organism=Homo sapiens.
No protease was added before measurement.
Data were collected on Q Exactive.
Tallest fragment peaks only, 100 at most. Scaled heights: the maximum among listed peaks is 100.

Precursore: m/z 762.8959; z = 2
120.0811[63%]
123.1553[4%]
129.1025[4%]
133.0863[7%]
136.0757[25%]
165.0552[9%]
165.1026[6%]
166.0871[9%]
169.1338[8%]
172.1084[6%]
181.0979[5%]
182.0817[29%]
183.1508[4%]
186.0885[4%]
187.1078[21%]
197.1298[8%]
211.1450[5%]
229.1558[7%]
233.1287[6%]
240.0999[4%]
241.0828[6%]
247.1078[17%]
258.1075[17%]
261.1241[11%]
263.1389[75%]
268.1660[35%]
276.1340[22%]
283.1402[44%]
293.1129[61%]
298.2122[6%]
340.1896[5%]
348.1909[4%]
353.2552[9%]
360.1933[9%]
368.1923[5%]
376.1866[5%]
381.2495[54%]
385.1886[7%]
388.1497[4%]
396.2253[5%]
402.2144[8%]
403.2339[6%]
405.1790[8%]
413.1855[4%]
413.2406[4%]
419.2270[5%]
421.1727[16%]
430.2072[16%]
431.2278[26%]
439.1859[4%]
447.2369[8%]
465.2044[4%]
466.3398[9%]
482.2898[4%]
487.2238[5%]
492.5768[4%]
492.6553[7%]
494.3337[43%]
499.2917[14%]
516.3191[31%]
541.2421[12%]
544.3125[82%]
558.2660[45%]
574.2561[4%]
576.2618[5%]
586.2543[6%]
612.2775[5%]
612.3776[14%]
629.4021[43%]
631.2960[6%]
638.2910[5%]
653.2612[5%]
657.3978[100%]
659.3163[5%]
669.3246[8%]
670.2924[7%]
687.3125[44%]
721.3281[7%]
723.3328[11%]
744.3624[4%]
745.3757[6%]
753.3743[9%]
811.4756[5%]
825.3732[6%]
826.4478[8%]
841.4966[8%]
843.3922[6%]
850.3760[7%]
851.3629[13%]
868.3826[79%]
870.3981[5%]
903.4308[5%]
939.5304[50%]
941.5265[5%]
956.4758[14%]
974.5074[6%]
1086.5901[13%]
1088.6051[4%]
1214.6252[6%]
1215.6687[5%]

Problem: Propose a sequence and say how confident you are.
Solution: YPVALIPGQFQEY - 0.99

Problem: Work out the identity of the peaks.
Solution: 182.08: y1 | 439.19: y3 | 586.25: y4 | 868.38: y7 | 261.12: b2 | 360.19: b3 | 431.23: b4 | 544.31: b5 | 657.40: b6 | 811.48: b8 | 939.53: b9 | 1086.59: b10 | 293.11: y2-H2O | 421.17: y3-H2O | 850.38: y7-H2O | 851.36: y7-NH3 | 233.13: a2 | 403.23: a4 | 516.32: a5 | 629.40: a6 | 268.17: int(PVA) | 283.14: int(PGQ) | 298.21: int(ALI) | 381.25: int(PVAL) | 396.23: int(IPGQ) | 405.18: int(FQE) | 430.21: int(PGQF) | 494.33: int(PVALI) | 558.27: int(PGQFQ) | 687.31: int(PGQFQE) | 120.08: immonium F | 136.08: immonium Y